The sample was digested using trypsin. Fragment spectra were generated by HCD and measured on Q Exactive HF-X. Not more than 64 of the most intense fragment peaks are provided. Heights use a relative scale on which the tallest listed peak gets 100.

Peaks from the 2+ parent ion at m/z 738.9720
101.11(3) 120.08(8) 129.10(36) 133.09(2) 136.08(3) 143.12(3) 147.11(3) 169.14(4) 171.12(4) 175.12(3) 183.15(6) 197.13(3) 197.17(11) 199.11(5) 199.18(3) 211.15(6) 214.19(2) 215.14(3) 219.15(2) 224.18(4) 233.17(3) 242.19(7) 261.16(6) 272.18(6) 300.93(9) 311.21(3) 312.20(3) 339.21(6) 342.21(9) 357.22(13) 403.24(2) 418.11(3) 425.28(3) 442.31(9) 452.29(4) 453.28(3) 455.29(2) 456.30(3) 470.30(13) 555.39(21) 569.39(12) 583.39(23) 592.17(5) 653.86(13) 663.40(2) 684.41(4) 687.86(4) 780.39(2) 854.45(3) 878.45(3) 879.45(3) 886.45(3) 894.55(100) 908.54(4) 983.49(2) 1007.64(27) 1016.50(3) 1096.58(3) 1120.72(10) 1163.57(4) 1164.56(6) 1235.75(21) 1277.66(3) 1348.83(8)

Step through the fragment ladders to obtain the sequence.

Precursor at m/z 738.9720 and 2+, hence neutral mass 1475.929 Da.

y series, C-terminal residue first, counted from water plus a proton (19.018):
y1 175.12: +156.10 = R
y2 272.18: +97.06 = P
y4 456.30: +184.12 = a gap that may be A + L/I (this step gives no order)
y5 569.39: +113.09 = L/I
y6 684.41: +115.02 = D
y8 894.55: +210.14 = a gap that may be L/I + P (this step gives no order)
y9 1007.64: +113.09 = L/I
y10 1120.72: +113.08 = L/I
y11 1235.75: +115.03 = D
y12 1348.83: +113.08 = L/I
How far from the last y ion to MH+? 128.11 = K

From the N-terminus, the b series, with one proton (1.007) as its origin:
b2 242.19: +241.18 = a gap that may be K + L/I (this step gives no order)
b3 357.22: +115.03 = D
b4 470.30: +113.08 = L/I
b5 583.39: +113.09 = L/I

These steps get as far as KLDLL(210.14 Da)DL(184.12 Da)PR, leaving the gaps open. Read L as L or I.

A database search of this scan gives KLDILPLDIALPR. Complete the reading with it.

- PL: calculated 210.137, observed 210.14
- AL: calculated 184.121, observed 184.12
Calculated mass 1475.908 Da; observed 1475.929 Da.

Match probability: 99%
Annotated peaks: 101.11: a1+ | 175.12: y1+ | 183.15: int. LP-CO | 211.15: int. LP | 214.19: a2+ | 224.18: b2-H2O+ | 242.19: b2+ | 272.18: y2+ | 339.21: b3-H2O+ | 342.21: int. LDI | 357.22: b3+ | 442.31: a4+ | 452.29: b4-H2O+ | 453.28: b4-NH3+ | 455.29: int. LDIL | 456.30: y4+ | 470.30: b4+ | 555.39: a5+ | 569.39: y5+ | 583.39: b5+ | 684.41: y6+ | 894.55: y8+ | 1007.64: y9+ | 1120.72: y10+ | 1235.75: y11+ | 1348.83: y12+